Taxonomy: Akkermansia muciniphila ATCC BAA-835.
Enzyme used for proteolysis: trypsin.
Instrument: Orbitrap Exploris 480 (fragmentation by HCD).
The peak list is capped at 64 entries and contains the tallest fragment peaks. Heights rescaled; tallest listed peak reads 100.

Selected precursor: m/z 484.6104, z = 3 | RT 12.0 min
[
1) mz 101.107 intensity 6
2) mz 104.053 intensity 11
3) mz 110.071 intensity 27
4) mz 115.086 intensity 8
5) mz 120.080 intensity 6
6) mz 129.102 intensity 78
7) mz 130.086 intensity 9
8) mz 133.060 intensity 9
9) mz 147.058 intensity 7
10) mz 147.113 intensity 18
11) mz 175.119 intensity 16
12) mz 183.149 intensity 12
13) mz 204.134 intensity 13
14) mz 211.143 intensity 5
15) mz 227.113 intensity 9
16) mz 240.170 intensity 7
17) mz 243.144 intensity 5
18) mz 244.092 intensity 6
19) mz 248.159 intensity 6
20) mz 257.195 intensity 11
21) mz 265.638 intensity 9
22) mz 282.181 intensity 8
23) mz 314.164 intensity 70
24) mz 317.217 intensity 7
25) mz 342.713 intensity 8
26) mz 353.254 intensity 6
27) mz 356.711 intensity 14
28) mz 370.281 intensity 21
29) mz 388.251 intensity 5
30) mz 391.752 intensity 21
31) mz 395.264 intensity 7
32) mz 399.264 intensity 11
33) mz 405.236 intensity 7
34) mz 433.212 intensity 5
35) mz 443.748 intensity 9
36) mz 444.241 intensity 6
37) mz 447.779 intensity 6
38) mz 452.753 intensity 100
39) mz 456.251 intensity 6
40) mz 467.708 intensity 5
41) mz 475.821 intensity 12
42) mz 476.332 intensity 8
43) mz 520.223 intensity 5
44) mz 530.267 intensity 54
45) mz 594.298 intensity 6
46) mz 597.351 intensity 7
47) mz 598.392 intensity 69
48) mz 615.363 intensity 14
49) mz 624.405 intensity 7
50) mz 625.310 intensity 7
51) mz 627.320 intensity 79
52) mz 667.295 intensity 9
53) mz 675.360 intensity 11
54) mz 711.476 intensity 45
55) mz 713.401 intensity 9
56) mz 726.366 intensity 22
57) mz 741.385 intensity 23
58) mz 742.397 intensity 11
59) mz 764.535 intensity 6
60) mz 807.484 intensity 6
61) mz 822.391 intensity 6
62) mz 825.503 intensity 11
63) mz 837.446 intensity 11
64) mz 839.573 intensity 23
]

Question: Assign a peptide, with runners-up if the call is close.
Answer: MKNKIPIPPNGSR
Estimated probability: 0.99

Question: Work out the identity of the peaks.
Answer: 175.119 [y1], 433.212 [y4], 530.267 [y5], 265.638 [y5^2+], 627.320 [y6], 314.164 [y6^2+], 615.363 [b5], 356.711 [b6^2+], 825.503 [b7], 597.351 [b5-18], 807.484 [b7-18], 101.107 [imm. K], 104.053 [imm. M]